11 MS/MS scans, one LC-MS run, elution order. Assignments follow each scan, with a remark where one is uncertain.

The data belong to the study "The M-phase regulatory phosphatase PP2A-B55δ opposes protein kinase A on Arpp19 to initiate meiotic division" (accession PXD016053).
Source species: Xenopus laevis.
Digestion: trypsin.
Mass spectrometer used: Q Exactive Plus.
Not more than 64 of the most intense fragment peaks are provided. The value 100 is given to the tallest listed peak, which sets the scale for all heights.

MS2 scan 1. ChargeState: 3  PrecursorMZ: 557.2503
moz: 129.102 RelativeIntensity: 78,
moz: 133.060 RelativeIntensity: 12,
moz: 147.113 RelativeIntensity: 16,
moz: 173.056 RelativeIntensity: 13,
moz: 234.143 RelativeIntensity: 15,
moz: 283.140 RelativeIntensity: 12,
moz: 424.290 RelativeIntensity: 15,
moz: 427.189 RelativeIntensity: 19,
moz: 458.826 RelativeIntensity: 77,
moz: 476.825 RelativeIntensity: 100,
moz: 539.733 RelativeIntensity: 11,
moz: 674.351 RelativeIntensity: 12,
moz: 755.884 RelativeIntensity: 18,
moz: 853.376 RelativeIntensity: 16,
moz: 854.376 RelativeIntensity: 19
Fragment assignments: 147.113 y1 +K; 234.143 y2 +S; 853.376 y7; 427.189 y7^2; 129.102 y1-H2O
Suggested sequence: KFM(ox)EQHPEMDFSK - 90%
Bond coverage: 3 of 12 | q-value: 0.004 | Neutral mass: 1668.729 Da

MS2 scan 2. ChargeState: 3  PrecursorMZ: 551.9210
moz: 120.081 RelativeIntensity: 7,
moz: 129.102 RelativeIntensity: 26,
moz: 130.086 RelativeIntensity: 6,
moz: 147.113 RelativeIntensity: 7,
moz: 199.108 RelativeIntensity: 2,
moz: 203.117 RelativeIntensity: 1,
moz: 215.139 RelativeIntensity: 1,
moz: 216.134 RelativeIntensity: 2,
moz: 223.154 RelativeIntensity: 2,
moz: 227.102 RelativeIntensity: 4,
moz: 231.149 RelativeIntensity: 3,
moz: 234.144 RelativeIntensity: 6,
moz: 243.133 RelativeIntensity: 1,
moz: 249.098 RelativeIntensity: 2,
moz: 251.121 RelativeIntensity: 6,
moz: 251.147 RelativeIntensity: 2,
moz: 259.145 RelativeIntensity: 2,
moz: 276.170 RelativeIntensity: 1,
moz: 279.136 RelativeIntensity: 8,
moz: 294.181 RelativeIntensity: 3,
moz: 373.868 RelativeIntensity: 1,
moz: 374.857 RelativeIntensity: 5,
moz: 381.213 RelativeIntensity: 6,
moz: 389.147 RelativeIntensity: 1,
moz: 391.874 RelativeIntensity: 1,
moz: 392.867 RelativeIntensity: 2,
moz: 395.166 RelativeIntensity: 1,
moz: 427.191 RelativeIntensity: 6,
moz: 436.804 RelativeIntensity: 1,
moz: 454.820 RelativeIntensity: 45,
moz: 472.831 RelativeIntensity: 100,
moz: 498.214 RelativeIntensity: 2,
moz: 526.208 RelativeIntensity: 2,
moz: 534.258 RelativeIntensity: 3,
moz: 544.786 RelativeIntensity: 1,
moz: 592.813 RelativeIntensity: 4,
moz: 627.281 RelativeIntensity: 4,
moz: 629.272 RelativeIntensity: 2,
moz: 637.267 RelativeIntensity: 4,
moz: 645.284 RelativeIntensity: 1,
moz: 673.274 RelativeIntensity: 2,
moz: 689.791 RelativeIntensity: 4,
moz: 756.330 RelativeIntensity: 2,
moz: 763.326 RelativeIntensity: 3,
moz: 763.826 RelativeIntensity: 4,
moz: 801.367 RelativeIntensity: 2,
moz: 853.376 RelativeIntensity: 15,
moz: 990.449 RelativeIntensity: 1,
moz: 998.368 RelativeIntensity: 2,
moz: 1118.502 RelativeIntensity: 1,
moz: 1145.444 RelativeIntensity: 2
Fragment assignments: 147.113 y1 +K; 234.144 y2 +S; 381.213 y3 +F; 627.281 y5 +MD; 756.330 y6 +E; 853.376 y7 +P; 427.191 y7^2; 1118.502 y9 +QH; 689.791 y11^2 +ME; 763.326 y12^2 +F; 276.170 b2 +KF; 801.367 b6; 637.267 b10^2; 129.102 y1-H2O; 130.086 y1-NH3; 216.134 y2-H2O; 259.145 b2-NH3; 389.147 internal MEQ; 395.166 internal EQH; 526.208 internal MEQH; 120.081 imm F; 763.826 y12^2 iso1
Suggested sequence: KFMEQHPEMDFSK - 99%
Bond coverage: 9 of 12 | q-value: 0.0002 | Neutral mass: 1652.741 Da

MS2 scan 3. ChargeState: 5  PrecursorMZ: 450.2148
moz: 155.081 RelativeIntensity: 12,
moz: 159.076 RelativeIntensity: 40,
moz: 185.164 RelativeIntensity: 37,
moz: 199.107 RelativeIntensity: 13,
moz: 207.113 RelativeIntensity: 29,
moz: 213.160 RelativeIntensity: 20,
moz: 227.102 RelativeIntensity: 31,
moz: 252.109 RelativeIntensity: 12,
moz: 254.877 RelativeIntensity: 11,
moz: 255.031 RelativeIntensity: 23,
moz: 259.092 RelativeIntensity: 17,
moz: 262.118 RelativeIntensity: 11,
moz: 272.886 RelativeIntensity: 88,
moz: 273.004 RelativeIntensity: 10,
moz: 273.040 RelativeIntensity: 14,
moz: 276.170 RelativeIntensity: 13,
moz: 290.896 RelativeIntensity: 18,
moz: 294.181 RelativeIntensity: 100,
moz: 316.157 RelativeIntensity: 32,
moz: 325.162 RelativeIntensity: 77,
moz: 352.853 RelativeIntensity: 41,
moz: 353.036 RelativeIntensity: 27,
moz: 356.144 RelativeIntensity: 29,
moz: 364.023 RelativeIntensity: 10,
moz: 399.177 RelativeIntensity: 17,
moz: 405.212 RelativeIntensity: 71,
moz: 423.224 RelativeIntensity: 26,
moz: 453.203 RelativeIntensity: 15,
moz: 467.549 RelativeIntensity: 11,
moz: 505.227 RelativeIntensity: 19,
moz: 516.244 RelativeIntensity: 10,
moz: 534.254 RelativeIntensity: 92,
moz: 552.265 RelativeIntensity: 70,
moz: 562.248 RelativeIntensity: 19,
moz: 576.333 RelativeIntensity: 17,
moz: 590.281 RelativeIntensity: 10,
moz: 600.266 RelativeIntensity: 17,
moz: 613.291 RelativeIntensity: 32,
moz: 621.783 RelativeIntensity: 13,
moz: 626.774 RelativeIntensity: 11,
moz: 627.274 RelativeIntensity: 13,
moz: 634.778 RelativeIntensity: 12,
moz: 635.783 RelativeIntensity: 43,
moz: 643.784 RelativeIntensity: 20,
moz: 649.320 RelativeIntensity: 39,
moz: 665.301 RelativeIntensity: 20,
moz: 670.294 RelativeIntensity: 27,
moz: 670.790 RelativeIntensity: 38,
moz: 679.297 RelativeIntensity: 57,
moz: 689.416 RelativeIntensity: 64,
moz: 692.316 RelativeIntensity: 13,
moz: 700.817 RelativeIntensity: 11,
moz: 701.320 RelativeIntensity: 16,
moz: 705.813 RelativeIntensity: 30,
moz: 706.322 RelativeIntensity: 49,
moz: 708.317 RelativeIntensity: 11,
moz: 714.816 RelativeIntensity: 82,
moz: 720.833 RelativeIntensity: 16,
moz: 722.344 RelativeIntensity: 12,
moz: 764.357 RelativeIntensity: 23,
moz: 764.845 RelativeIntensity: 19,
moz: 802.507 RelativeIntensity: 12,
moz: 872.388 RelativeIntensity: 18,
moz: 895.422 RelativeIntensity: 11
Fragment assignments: 294.181 y2 +FK; 423.224 y3 +E; 552.265 y4 +E; 649.320 y5 +P; 325.162 y5^2; 159.076 b2 +AS; 600.266 b10^2; 679.297 b12^2 +TG; 453.203 b12^3; 714.816 b13^2 +A; 276.170 y2-H2O; 405.212 y3-H2O; 534.254 y4-H2O; 316.157 y5-H2O^2; 670.294 b12-H2O^2; 670.790 b12-NH3^2; 705.813 b13-H2O^2; 155.081 internal GP; 199.107 internal PE-CO; 227.102 internal PE; 252.109 internal NH; 259.092 internal EE; 262.118 internal FN; 356.144 internal PEE; 399.177 internal FNH
Suggested sequence: ASFNHFDKDHTGALGPEEFK - 90%
Bond coverage: 8 of 19 | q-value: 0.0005 | Neutral mass: 2246.038 Da

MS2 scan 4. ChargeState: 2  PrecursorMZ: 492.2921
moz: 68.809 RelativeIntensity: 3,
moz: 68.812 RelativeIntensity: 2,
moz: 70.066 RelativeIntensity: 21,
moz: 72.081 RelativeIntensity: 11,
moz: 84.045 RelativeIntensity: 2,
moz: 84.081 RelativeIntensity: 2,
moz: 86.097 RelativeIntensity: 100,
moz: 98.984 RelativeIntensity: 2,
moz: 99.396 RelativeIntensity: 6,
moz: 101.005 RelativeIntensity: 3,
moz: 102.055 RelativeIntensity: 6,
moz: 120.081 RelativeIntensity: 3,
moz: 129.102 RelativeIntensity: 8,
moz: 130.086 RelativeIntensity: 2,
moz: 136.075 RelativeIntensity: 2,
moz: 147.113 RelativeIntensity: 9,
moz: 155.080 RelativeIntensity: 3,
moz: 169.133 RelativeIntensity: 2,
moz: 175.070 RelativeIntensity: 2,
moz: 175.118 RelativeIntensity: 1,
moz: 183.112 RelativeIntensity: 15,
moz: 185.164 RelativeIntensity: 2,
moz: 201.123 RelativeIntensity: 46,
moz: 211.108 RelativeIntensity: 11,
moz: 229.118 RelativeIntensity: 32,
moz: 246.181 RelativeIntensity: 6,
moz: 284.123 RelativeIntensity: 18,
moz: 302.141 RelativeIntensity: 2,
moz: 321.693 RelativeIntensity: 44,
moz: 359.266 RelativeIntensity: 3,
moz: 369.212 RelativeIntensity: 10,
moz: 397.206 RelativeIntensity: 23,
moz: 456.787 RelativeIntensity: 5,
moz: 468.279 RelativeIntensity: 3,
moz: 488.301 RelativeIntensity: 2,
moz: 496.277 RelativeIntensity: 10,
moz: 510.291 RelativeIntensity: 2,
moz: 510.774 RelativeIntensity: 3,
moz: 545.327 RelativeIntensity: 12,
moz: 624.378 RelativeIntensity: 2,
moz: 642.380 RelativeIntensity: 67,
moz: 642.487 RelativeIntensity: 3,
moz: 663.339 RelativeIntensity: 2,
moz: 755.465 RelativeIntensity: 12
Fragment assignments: 147.113 y1 +K; 246.181 y2 +V; 359.266 y3 +I; 488.301 y4 +E; 545.327 y5 +G; 642.380 y6 +P; 321.693 y6^2; 755.465 y7 +L; 229.118 b2 +EV; 496.277 b5 +LPG; 129.102 y1-H2O; 130.086 y1-NH3; 211.108 b2-H2O; 102.055 a1; 201.123 a2; 468.279 a5; 155.080 internal PG; 284.123 internal PGE; 397.206 internal LPGE; 70.066 imm P; 72.081 imm V; 84.045 imm E-H2O; 84.081 imm K-NH3; 86.097 imm L/I
Suggested sequence: EVLPGEIVK - 99%
Bond coverage: 7 of 8 | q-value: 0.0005 | Neutral mass: 982.570 Da

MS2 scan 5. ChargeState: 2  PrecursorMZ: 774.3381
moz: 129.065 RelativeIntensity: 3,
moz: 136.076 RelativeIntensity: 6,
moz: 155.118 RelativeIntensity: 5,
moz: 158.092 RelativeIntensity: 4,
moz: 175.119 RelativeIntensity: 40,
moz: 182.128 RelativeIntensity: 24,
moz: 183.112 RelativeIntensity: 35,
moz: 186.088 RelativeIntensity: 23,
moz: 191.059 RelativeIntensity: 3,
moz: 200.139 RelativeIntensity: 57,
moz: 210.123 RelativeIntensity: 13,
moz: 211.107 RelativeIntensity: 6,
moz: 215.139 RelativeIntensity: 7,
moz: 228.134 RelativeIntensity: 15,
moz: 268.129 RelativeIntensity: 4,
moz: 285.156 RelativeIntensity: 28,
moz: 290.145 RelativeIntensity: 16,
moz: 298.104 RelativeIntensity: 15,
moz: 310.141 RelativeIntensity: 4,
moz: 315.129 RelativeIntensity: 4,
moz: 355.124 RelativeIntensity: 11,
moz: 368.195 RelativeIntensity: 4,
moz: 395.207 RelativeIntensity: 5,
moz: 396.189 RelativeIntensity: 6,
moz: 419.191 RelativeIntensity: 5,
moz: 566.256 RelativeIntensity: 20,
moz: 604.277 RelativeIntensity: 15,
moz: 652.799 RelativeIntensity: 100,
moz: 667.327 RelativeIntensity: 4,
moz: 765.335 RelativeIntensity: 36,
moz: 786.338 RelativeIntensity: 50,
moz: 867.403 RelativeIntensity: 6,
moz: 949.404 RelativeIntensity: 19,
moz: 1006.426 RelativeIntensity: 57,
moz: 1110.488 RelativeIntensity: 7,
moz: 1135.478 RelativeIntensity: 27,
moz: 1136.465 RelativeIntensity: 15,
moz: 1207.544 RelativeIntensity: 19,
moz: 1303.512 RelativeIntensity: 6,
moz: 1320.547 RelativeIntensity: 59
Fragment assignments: 175.119 y1 +R; 290.145 y2 +D; 419.191 y3 +E; 566.256 y4 +F; 786.338 y6 +GY; 949.404 y7 +Y; 1006.426 y8 +G; 1135.478 y9 +E; 1320.547 y11 +GQ; 228.134 b2 +QV; 285.156 b3 +G; 158.092 y1-NH3; 1303.512 y11-NH3; 210.123 b2-H2O; 211.107 b2-NH3; 268.129 b3-NH3; 395.207 b4-H2O; 396.189 b4-NH3; 200.139 a2; 765.335 prec-H2O^2; 186.088 internal GQ; 315.129 internal GQE; 136.076 imm Y
Suggested sequence: QVGQEGYGYFEDR - 99%
Bond coverage: 10 of 12 | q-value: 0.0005 | Neutral mass: 1546.662 Da

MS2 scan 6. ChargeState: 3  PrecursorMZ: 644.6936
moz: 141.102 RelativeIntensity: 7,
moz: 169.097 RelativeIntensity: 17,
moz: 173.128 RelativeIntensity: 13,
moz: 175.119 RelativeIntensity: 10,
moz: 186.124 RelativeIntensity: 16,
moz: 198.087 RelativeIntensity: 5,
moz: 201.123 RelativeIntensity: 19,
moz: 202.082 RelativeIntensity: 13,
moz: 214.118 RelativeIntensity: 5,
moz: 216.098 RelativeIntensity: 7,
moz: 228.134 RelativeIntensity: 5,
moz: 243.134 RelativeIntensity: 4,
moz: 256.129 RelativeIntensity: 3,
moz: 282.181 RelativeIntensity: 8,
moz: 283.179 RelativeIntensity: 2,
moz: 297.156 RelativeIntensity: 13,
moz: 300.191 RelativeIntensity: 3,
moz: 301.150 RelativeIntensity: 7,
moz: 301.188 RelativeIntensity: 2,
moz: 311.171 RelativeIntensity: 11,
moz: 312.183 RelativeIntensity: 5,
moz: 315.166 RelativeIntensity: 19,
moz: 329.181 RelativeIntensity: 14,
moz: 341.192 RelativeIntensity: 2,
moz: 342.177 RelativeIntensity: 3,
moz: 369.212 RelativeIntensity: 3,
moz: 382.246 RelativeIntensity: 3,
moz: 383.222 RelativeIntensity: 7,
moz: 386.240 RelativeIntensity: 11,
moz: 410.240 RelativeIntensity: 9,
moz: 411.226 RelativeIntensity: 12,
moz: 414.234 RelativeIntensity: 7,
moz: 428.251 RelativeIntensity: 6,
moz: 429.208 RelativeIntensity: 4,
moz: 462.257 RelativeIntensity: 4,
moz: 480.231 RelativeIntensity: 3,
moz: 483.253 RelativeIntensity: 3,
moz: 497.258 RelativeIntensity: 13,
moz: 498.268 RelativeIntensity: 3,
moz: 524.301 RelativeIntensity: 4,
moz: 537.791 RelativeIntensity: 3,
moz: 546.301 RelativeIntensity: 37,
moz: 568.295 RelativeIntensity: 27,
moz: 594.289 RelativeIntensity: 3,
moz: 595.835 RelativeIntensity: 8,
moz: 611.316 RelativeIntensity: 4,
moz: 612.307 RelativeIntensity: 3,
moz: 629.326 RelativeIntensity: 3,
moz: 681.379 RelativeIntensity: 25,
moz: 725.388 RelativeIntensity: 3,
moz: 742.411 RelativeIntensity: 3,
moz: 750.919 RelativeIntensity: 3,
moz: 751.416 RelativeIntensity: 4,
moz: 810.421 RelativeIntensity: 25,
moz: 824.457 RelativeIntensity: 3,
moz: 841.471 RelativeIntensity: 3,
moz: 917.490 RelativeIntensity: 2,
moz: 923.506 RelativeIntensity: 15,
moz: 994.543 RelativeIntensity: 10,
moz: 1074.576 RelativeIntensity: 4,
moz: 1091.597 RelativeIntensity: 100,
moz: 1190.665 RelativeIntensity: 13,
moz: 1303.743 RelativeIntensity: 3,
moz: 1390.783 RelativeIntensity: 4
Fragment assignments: 175.119 y1 +R; 497.258 y4 +NAH; 568.295 y5 +A; 681.379 y6 +I; 341.192 y6^2; 810.421 y7 +E; 923.506 y8 +L; 462.257 y8^2; 994.543 y9 +A; 1091.597 y10 +P; 546.301 y10^2; 1190.665 y11 +V; 595.835 y11^2; 1303.743 y12 +I; 1390.783 y13 +S; 201.123 b2 +IS; 315.166 b3 +N; 414.234 b4 +V; 629.326 b6 +QS; 742.411 b7 +I; 841.471 b8 +V; 480.231 y4-NH3; 1074.576 y10-NH3; 537.791 y10-NH3^2; 750.919 y14-H2O^2; 751.416 y14-NH3^2; 297.156 b3-H2O; 611.316 b6-H2O; 725.388 b7-NH3; 824.457 b8-NH3; 173.128 a2; 386.240 a4; 141.102 internal PA-CO; 169.097 internal PA; 186.124 internal NV-CO; 198.087 internal QS-H2O; 202.082 internal SN; 214.118 internal NV; 216.098 internal QS; 228.134 internal VQ; 243.134 internal LE; 282.181 internal PAL; 300.191 internal SIV; 301.150 internal SNV; 311.171 internal QSI-H2O; 329.181 internal QSI; 342.177 internal NVQ; 411.226 internal PALE; 428.251 internal VQSI; 429.208 internal SNVQ
Suggested sequence: ISNVQSIVPALEIANAHR - 99%
Bond coverage: 14 of 17 | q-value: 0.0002 | Taxon: Xenopus laevis | Neutral mass: 1931.059 Da

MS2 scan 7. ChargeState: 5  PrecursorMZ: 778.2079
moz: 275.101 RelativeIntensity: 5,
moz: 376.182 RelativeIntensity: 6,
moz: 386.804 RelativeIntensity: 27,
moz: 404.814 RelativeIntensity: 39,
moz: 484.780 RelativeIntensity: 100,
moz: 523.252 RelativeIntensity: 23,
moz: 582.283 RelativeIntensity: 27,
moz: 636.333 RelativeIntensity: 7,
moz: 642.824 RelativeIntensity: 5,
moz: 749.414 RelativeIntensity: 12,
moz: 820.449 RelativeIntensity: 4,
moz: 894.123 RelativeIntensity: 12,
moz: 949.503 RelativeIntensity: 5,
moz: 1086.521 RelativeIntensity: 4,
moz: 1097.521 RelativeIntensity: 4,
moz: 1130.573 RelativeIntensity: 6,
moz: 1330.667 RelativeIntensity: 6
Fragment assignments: 376.182 y3 +DNK; 523.252 y4 +F; 636.333 y5 +I; 749.414 y6 +L; 820.449 y7 +A; 949.503 y8 +E; 275.101 b2-NH3
Suggested sequence: QYEQSVINYKPNIDKLEQQHQLIQEALIFDNK - 60%
Neutral mass: 3886.003 Da

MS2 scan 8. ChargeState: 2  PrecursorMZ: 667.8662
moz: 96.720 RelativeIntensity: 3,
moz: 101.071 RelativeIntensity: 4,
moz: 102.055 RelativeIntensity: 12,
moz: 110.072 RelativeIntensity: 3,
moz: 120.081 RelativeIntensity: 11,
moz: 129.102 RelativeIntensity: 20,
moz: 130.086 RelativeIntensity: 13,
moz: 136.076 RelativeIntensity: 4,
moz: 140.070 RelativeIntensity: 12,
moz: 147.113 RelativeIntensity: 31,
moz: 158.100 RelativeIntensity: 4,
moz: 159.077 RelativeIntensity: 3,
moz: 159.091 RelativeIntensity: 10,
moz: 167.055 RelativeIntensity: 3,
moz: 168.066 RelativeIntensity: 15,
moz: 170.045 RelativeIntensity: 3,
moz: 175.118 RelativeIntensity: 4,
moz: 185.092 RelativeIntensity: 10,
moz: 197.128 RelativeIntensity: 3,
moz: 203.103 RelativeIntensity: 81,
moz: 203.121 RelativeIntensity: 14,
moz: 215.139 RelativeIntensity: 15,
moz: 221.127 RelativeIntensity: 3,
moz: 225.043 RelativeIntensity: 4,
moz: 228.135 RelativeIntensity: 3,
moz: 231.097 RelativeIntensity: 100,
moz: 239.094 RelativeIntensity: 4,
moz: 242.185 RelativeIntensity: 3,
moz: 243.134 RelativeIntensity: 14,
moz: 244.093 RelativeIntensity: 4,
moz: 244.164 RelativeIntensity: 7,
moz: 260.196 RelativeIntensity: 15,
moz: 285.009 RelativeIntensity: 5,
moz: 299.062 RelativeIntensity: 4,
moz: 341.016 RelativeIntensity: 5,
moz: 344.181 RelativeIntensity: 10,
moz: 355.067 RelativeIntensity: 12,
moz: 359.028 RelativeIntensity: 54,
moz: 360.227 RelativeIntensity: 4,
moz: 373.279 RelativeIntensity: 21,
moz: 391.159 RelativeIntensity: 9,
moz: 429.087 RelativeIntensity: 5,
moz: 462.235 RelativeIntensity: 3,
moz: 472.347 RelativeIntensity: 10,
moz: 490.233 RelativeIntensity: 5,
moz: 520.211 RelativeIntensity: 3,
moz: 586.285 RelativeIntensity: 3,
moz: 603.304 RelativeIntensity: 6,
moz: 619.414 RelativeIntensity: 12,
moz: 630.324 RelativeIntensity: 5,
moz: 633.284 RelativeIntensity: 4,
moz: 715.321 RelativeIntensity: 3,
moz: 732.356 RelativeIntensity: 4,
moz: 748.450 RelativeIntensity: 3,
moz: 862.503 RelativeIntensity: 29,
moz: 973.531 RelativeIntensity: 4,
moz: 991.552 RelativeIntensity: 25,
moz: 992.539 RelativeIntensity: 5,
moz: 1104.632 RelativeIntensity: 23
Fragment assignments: 147.113 y1 +K; 260.196 y2 +L; 373.279 y3 +L; 472.347 y4 +V; 619.414 y5 +F; 748.450 y6 +E; 862.503 y7 +N; 991.552 y8 +E; 1104.632 y9 +L; 231.097 b2 +TE; 344.181 b3 +L; 129.102 y1-H2O; 130.086 y1-NH3; 242.185 y2-H2O; 973.531 y8-H2O; 203.103 a2; 215.139 internal EL-CO; 243.134 internal EL; 244.093 internal EN; 360.227 internal FVL; 391.159 internal NEF; 102.055 imm E; 120.081 imm F
Suggested sequence: TELENEFVLLK - 99%
Bond coverage: 9 of 10 | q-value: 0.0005 | Neutral mass: 1333.718 Da

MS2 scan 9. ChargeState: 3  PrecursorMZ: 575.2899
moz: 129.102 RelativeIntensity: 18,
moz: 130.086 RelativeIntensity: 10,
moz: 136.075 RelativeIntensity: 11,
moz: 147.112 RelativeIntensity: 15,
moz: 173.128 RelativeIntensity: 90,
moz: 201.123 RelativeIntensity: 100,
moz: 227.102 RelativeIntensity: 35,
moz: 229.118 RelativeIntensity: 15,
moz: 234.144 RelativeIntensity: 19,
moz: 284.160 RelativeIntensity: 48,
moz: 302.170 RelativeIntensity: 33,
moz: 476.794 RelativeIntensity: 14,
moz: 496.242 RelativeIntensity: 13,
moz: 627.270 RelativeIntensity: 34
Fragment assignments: 147.112 y1 +K; 234.144 y2 +S; 496.242 y4 +FD; 201.123 b2 +SL; 302.170 b3 +T; 129.102 y1-H2O; 130.086 y1-NH3; 284.160 b3-H2O; 173.128 a2; 227.102 internal PE
Suggested sequence: SLTVPELTQQMFDSK - 90%
Bond coverage: 5 of 14 | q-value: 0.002 | Neutral mass: 1722.848 Da

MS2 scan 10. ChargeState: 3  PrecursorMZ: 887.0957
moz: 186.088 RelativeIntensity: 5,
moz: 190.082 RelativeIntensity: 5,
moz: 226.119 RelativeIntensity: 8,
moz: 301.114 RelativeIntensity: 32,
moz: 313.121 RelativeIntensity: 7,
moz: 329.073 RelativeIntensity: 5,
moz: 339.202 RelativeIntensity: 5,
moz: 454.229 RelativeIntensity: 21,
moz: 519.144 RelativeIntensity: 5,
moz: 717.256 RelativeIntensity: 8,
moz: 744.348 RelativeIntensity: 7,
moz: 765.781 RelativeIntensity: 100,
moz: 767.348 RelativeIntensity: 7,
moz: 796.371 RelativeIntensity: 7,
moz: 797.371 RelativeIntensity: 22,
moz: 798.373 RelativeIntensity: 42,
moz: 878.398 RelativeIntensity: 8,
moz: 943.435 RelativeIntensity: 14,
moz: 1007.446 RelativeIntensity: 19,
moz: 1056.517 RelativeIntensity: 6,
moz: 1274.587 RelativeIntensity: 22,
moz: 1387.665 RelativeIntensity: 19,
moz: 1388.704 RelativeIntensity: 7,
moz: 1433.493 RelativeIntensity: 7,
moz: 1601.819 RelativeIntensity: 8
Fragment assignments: 1056.517 y9; 1274.587 y11 +SM; 1387.665 y12 +L; 1601.819 y14 +TI; 301.114 b3 +DGQ; 454.229 y8-H2O^2; 797.371 b8-H2O; 798.373 b8-NH3; 186.088 internal GQ
Suggested sequence: DGQVTVTNDGATILSMMDVDHQIAK - 60%
Neutral mass: 2658.265 Da

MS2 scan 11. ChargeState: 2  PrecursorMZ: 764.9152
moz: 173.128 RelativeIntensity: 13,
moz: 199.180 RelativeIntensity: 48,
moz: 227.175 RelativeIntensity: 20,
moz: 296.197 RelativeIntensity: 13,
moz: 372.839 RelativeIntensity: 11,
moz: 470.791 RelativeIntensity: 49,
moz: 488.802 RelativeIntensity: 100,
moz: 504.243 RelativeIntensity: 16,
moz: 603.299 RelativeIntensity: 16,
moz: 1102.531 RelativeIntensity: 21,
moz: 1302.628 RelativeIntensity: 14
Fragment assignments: 504.243 y5; 603.299 y6 +V; 1102.531 y11; 1302.628 y13 +SI; 227.175 b2 +LI; 296.197 b3-H2O; 199.180 a2
Suggested sequence: LISIGAEEIVDGNAK - 90%
Bond coverage: 4 of 14 | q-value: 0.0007 | Neutral mass: 1527.816 Da